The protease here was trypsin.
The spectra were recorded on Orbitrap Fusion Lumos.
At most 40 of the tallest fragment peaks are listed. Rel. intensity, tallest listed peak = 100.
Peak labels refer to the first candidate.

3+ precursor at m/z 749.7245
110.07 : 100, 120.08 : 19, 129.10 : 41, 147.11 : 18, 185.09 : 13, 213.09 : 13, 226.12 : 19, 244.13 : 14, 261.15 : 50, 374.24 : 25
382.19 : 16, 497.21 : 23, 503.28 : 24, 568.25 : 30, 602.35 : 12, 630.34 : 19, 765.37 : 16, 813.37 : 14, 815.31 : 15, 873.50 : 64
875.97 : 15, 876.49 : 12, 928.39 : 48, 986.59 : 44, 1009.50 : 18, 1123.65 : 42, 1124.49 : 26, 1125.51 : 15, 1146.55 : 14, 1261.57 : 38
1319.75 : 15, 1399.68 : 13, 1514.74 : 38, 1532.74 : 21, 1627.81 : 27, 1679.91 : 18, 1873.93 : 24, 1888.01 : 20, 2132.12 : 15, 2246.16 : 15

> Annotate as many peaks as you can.
ion	m/z
imm H	110.07
imm F	120.08
y1-H2O	129.10
y1	147.11
a2	185.09
b2	213.09
y2-NH3	244.13
y2	261.15
y3	374.24
PFH internal	382.19
b4	497.21
y4	503.28
b5	568.25
y5	602.35
b7	815.31
y8	873.50
y16++	875.97
b8	928.39
y9	986.59
y10	1123.65
b11	1261.57
y12	1319.75
b14-H2O	1514.74
b14	1532.74
b15-H2O	1627.81
y15	1679.91
b17	1873.93
y17	1888.01
y19	2132.12

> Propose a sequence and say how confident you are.
DPFHASC(cam)LPVHIGTLVELNK [high, 99%]

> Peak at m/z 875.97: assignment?
m/z 875.97 is assigned as y16++, that is, the last 16 residues (ASCLPVHIGTLVELNK), charge 2+.

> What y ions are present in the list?
y1, y2, y3, y4, y5, y8, y9, y10, y12, y15, y16, y17 and y19.

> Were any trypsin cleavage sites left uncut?
No missed sites.

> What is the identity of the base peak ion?
m/z 110.07 is identified as imm H, representing the immonium ion of histidine.